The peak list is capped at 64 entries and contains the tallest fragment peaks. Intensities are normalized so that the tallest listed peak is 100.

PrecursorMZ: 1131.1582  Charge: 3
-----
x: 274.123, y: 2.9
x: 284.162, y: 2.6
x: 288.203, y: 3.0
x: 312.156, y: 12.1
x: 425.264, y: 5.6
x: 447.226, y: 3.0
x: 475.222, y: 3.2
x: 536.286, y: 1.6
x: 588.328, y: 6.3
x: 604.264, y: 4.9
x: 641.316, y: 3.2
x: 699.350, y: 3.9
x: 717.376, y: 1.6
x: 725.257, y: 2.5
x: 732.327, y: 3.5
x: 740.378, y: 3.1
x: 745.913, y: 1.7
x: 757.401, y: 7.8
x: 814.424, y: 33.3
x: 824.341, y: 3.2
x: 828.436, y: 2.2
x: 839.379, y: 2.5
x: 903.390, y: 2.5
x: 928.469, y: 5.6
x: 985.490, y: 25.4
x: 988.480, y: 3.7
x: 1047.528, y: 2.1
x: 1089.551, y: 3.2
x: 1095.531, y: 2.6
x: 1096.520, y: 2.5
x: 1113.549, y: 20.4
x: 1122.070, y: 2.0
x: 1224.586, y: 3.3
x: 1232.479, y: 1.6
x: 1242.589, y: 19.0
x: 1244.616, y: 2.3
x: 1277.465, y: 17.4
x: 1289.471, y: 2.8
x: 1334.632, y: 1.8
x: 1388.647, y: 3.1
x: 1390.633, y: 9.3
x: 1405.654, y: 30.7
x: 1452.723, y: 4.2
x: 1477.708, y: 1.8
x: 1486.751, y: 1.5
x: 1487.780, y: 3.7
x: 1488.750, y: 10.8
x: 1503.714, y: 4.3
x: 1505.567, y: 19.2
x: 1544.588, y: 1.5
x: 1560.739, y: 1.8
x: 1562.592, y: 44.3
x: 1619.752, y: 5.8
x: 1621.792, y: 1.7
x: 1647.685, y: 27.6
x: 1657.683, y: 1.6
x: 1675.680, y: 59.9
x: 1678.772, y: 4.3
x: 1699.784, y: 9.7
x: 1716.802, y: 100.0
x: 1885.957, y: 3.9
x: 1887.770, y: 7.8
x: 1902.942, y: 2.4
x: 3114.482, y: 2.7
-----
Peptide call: LC[Carbamidomethyl]DEEDRDEDLDGIPDVYEQGNPEYHLR 0.99
Formula: C142H211N39O56S; Intensity explained: 81%; Bond coverage: 17 of 27; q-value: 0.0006; Source protein: Na(+)/H(+) antiporter NhaA (nhaA, A0ABY3Z116); Precursor neutral mass: 3390.453 Da; Order not shown by the fragments: L1-C2, D3-D10, L11-D12, L27-R28
Ions assigned:
| m/z | ion |
|---|---|
| 274.123 | b2 |
| 288.203 | y2 |
| 312.156 | int. PDV |
| 425.264 | y3 |
| 475.222 | int. PDVY |
| 588.328 | y4 |
| 604.264 | int. PDVYE |
| 717.376 | y5 |
| 732.327 | int. PDVYEQ |
| 814.424 | y6 |
| 928.469 | y7 |
| 985.490 | y8 |
| 1095.531 | y9-H2O |
| 1096.520 | y9-NH3 |
| 1113.549 | y9 |
| 1224.586 | y10-H2O |
| 1242.589 | y10 |
| 1277.465 | b10 |
| 1405.654 | y11 |
| 1505.567 | b12 |
| 1544.588 | b13-H2O |
| 1562.592 | b13 |
| 1619.752 | y13 |
| 1647.685 | a14 |
| 1657.683 | b14-H2O |
| 1675.680 | b14 |
| 1699.784 | y14-NH3 |
| 1716.802 | y14 |
| 1887.770 | b16 |

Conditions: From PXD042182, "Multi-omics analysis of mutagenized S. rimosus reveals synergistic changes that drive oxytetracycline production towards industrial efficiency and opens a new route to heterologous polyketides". The sample was sourced from Streptomyces rimosus subsp. rimosus. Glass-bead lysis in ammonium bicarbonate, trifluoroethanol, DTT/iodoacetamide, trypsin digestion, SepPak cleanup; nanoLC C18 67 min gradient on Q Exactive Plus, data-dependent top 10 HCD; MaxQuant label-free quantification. Recorded for this sample: material: cells. The proteins underwent trypsin digestion. The peak lists were processed by MaxQuant, which moves fragments of known charge to their 1+ m/z.